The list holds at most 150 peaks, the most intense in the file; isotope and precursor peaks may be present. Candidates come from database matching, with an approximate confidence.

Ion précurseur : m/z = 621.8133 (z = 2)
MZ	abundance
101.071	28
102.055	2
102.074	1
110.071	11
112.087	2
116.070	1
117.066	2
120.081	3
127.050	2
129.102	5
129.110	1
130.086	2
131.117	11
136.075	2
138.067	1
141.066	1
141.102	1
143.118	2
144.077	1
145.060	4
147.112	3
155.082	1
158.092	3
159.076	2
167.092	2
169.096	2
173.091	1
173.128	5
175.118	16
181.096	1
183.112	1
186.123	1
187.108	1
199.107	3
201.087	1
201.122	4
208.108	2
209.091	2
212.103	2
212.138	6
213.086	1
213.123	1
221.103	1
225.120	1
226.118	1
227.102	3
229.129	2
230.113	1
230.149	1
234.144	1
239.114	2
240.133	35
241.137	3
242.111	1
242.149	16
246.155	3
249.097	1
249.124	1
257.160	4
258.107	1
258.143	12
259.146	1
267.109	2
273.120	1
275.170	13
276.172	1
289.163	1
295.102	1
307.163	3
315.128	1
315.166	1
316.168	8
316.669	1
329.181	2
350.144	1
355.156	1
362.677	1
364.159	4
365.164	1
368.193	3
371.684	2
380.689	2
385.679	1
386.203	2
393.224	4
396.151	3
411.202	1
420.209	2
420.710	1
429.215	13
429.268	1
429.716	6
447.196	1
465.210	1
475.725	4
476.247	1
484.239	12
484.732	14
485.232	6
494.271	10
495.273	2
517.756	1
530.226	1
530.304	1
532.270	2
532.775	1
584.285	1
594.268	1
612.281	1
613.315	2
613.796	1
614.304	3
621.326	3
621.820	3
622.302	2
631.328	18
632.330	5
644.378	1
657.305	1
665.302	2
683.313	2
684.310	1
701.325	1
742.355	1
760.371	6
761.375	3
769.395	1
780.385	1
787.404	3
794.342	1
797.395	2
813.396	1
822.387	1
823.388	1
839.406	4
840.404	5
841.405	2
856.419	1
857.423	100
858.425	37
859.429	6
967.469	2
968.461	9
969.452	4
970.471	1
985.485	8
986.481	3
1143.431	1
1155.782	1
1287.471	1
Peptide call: GSLQPEHTFAR
Probability: 99%
Mods: none
Chemical formula: C54H83N17O17
Calculated monoisotopic mass: 1241.6153 Da
Share of listed intensity explained: 78%
Backbone bonds with an ion: 9 of 10
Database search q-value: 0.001
Neutral mass: 1241.612 Da
Peak labels: 101.071 imm Q, 102.055 imm E, 102.074 imm Q M+1, 110.071 imm H, 112.087 imm R-NH3, 117.066 a2, 120.081 imm F, 127.050 b2-H2O, 145.060 b2, 158.092 y1-NH3, 173.128 SL-CO internal, 175.118 y1, 183.112 SL-H2O internal, 199.107 PE-CO internal, 201.122 SL internal, 209.091 PE-H2O internal, 221.103 HT-H2O internal, 226.118 QP internal, 227.102 PE internal, 229.129 y2-NH3, 230.149 a3, 239.114 HT internal, 240.133 b3-H2O, 241.137 b3-H2O M+1, 242.149 LQ internal, 246.155 y2, 249.097 EH-H2O internal, 249.124 TF internal, 258.143 b3, 259.146 b3 M+1, 267.109 EH internal, 307.163 y5-H2O^2, 316.168 y5^2, 316.669 y5^2 M+1, 329.181 SLQ internal, 364.159 PEH internal, 365.164 PEH internal M+1, 368.193 b4-H2O, 371.684 y6-H2O^2, 380.689 y6^2, 386.203 b4, 393.224 y3, 420.209 y7-H2O^2, 420.710 y7-H2O^2 M+1, 429.215 y7^2, 429.716 y7^2 M+1, 465.210 PEHT internal, 484.239 y8-H2O^2, 484.732 y8-NH3^2, 485.232 y8-NH3^2 M+1, 494.271 y4, 495.273 y4 M+1, 613.315 y5-H2O, 614.304 y5-NH3, 631.328 y5, 632.330 y5 M+1, 683.313 PEHTFA internal, 742.355 y6-H2O, 760.371 y6, 761.375 y6 M+1, 839.406 y7-H2O, 840.404 y7-NH3, 841.405 y7-NH3 M+1, 857.423 y7, 858.425 y7 M+1, 859.429 y7 M+2, 967.469 y8-H2O, 968.461 y8-NH3, 985.485 y8, 986.481 y8 M+1

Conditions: Digestion enzyme: trypsin. Run on Q Exactive HF, fragmented with HCD.